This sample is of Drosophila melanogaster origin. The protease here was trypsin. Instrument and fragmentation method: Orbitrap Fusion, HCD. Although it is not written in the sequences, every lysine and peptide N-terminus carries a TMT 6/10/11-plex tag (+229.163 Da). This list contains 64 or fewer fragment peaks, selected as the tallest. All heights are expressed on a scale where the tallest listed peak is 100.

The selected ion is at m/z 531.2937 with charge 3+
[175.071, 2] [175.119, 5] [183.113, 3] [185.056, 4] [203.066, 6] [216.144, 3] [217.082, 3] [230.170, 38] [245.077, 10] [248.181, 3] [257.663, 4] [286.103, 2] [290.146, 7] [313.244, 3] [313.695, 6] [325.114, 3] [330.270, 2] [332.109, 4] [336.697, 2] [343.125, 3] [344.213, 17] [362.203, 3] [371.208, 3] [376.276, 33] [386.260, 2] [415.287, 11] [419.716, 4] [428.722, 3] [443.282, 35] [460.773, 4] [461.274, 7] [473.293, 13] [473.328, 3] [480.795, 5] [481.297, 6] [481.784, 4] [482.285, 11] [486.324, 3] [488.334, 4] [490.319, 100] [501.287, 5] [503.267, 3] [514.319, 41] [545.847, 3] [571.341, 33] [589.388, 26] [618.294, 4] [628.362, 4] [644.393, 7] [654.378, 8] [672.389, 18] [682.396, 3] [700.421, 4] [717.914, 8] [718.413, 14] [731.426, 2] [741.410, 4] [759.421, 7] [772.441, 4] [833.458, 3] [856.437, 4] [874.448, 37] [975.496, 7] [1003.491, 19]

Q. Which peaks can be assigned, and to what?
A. [(175.07, "internal-SD-CO"), (185.06, "internal-SD-H2O"), (203.07, "internal-SD"), (217.08, "internal-DE-CO"), (230.17, "whole tag"), (245.08, "internal-DE"), (332.11, "internal-SDE"), (344.21, "b1"), (376.28, "y1"), (415.29, "a2"), (443.28, "b2"), (473.29, "y2-NH3"), (486.32, "a3"), (490.32, "y2"), (514.32, "b3"), (571.34, "b4"), (589.39, "y3"), (644.39, "a5"), (654.38, "b5-H2O"), (672.39, "b5"), (700.42, "y4-H2O"), (731.43, "a6"), (741.41, "b6-H2O"), (759.42, "b6"), (833.46, "y5"), (856.44, "b7-H2O"), (874.45, "b7"), (975.50, "a8"), (1003.49, "b8")]

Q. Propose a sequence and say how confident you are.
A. NVAGTSDEVNK (0.99)

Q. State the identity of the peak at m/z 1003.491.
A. The annotation at m/z 1003.491 is b8, which stands for the first 8 residues (NVAGTSDE), charge 1+.

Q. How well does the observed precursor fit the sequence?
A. Using the theoretical m/z of 531.2946, one obtains an error of -1.6 ppm.

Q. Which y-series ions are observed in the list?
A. y1, y2, y3 and y5.

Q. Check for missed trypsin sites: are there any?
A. No.